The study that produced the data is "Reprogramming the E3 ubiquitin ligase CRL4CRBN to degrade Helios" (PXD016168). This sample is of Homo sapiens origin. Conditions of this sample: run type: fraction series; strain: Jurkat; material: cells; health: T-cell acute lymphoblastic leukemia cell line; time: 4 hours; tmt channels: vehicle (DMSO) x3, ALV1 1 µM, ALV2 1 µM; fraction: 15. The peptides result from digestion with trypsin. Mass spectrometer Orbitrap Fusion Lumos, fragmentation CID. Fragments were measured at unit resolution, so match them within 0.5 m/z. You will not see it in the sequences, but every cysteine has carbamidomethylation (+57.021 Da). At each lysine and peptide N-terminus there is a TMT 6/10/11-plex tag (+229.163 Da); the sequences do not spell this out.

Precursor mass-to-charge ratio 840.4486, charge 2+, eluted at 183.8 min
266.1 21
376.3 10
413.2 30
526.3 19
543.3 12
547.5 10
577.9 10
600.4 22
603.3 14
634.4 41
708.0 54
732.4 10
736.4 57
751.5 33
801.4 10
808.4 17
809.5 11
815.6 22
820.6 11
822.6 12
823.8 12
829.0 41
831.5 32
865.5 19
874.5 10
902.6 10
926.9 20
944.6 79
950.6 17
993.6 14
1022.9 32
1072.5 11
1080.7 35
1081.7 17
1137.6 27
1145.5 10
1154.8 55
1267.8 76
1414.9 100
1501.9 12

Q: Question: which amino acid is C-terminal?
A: Residue: cysteine (C).

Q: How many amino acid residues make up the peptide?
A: 13 amino acid residues.

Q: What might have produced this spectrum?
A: IGTVSQEPILFSC (0.99)

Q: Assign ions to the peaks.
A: y2 = 266.1, y3 = 413.2, y4 = 526.3, y6 = 736.4, y7 = 865.5, y8 = 993.6, y9 = 1080.7, b4 = 600.4, b6 = 815.6, b7 = 944.6, b9 = 1154.8, b10 = 1267.8, b11 = 1414.9, b12 = 1501.9, b9-17 = 1137.6, prec-18^2+ = 831.5, y9 13C = 1081.7

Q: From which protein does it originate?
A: ATP-binding cassette sub-family B member 10, mitochondrial (ABCB10, Q9NRK6), residues 570 to 582.

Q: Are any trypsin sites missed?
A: None.

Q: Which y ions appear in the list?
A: y2, y3, y4, y6, y7, y8 and y9.